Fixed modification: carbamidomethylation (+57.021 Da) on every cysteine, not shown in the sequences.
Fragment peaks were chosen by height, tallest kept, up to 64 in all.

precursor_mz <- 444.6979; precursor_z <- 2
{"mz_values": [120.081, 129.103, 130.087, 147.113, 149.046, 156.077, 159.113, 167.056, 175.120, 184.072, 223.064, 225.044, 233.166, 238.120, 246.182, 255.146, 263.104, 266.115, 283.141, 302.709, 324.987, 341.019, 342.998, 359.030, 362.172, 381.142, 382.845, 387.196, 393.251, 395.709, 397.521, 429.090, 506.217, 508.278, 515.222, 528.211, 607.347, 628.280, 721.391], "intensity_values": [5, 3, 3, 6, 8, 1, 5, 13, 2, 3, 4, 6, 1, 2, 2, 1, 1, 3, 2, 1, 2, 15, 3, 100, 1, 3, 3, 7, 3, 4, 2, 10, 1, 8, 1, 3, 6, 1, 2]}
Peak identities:
120.081 immonium F
129.103 y(1)-H2O+
130.087 y(1)-NH3+
147.113 y(1)+
184.072 b(2)-H3PO4+
246.182 y(2)+
283.141 b(3)-H3PO4+
393.251 y(3)+
395.709 precursor-H3PO4++
508.278 y(4)+
607.347 y(5)+
721.391 y(6)+
Top hit: S[+79.9663]NVDFVK (prob. 99%)
Error: +2.5 ppm
Matched intensity: 19%
Protein: Heat shock 70 kDa protein 12A (HSPA12A, O43301)
Residues: 428-434
Organism: Homo sapiens

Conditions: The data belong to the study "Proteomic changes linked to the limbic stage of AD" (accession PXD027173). Sample from Homo sapiens. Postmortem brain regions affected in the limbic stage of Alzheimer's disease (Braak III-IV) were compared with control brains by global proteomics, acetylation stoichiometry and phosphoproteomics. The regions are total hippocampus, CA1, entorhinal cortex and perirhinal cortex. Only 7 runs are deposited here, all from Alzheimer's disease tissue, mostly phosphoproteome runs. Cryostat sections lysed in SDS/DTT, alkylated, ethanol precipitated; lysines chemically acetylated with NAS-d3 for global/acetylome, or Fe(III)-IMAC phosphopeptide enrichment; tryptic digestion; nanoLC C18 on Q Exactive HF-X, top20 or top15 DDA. Experimental condition: material: brain tissue, perirhinal cortex; clinical group: Alzheimer's disease (Braak stage III-IV); extract: Fe(III)-IMAC phosphopeptide enrichment. Proteolysis: trypsin. The technique used to fragment the peptides was HCD.